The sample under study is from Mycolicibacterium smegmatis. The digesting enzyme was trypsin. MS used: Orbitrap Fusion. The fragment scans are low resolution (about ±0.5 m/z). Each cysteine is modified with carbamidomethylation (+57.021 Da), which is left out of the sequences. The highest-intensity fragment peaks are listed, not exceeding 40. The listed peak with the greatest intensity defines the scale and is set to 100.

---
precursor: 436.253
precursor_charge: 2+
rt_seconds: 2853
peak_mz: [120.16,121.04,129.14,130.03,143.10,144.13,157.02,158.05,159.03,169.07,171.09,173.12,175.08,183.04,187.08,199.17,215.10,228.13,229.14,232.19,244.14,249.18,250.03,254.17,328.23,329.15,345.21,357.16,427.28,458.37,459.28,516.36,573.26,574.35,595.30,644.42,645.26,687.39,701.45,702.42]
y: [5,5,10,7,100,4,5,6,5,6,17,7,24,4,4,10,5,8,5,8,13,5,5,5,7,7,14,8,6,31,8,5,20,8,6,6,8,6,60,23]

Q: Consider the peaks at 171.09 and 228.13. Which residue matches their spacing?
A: The step is 57.04; glycine (G) has residue mass 57.02 and matches it.

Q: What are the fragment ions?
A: y1 (175.08), y2 (232.19), y3 (345.21), y4 (458.37), y5 (573.26), y6 (644.42), y7 (701.45), b2 (171.09), b3 (228.13), y1-H2O (157.02), y1-NH3 (158.05), y2-NH3 (215.10), y3-NH3 (328.23), a2 (143.10), p-H2O++ (427.28), y4 13C (459.28), y5 13C (574.35), y7 13C (702.42)

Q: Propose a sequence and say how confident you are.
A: GIGADLIGR (prob. 99%)

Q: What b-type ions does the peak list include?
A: b2 and b3.

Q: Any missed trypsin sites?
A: Zero.